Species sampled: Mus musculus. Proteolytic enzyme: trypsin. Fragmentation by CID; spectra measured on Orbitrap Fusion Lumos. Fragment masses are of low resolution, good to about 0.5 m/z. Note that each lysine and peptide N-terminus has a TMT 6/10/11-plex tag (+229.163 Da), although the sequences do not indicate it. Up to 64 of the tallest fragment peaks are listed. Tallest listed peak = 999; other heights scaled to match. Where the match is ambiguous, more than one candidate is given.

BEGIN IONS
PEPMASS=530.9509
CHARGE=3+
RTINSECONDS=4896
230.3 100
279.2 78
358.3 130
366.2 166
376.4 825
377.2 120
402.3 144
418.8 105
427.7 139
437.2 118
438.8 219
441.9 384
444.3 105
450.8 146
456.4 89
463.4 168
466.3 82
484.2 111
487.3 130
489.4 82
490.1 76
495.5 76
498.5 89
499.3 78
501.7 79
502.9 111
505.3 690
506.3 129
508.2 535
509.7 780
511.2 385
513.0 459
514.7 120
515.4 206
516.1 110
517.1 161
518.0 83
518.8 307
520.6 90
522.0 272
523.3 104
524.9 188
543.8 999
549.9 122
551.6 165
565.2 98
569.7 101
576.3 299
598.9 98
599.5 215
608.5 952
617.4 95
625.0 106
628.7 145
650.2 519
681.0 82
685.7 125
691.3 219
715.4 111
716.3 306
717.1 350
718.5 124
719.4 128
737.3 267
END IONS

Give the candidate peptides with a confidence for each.
- SAYVSYDAEK (prob. 0.99)

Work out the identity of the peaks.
{"y1": 376.4, "y2": 505.3, "y3": 576.3, "y4": 691.3, "y5²⁺": 427.7, "b4": 650.2, "b5": 737.3, "b6²⁺": 450.8, "b7²⁺": 508.2, "b8²⁺": 543.8, "b9²⁺": 608.5, "b6-H2O²⁺": 441.9, "a3": 523.3, "y1 13C": 377.2, "y2 13C": 506.3}

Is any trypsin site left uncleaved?
None present.

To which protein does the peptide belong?
Transmembrane protein 106B (Tmem106b, Q80X71), residues 131 to 140.